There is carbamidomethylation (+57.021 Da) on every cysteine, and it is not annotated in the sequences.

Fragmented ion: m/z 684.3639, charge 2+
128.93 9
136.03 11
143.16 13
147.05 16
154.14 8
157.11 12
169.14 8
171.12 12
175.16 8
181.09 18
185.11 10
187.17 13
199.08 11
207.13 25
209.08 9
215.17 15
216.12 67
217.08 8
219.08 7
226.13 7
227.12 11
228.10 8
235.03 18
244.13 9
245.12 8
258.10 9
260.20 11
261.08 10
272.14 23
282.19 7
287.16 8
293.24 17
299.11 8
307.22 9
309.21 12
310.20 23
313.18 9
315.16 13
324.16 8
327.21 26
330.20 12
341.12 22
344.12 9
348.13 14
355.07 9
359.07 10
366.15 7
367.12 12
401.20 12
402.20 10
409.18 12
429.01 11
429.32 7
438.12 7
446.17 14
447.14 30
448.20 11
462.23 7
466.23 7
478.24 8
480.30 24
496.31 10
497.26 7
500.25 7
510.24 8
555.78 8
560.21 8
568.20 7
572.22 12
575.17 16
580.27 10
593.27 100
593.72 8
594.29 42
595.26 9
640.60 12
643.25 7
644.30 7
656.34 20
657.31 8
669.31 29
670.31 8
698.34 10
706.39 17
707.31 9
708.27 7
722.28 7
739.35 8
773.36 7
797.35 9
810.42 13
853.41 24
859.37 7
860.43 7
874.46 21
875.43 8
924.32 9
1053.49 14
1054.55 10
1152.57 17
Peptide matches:
1) SQVSLFLPSFDK | firm
Calculated monoisotopic mass: 1366.7133 Da; Mass error: -0.0 ppm; Intensity explained: 27%; Bond coverage: 9 of 11; Protein match: Anion-transporting ATPase (Tery_0875, Q117P6); Organism: Trichodesmium erythraeum; Neutral mass: 1366.713 Da; Residues the ladder does not order: S1-Q2, F10-D11
Identified fragments:
- 147.05: y1 +K
- 409.18: y3 +FD
- 496.31: y4 +S
- 593.27: y5 +P
- 706.39: y6 +L
- 853.41: y7 +F
- 1053.49: y9 +SL
- 1152.57: y10 +V
- 216.12: b2 +SQ
- 315.16: b3 +V
- 402.20: b4 +S
- 244.13: y2-H2O
- 478.24: y4-H2O
- 199.08: b2-NH3
- 644.30: b6-H2O
- 287.16: a3
- 707.31: y6 iso1
- 1054.55: y9 iso1

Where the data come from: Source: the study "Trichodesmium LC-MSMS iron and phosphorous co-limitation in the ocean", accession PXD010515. Biological source: Trichodesmium erythraeum IMS101. Sample details: strain: IMS101. Protein cleavage by trypsin. Analysis was carried out on Orbitrap Fusion. Fragment m/z values are accurate only to about 0.5.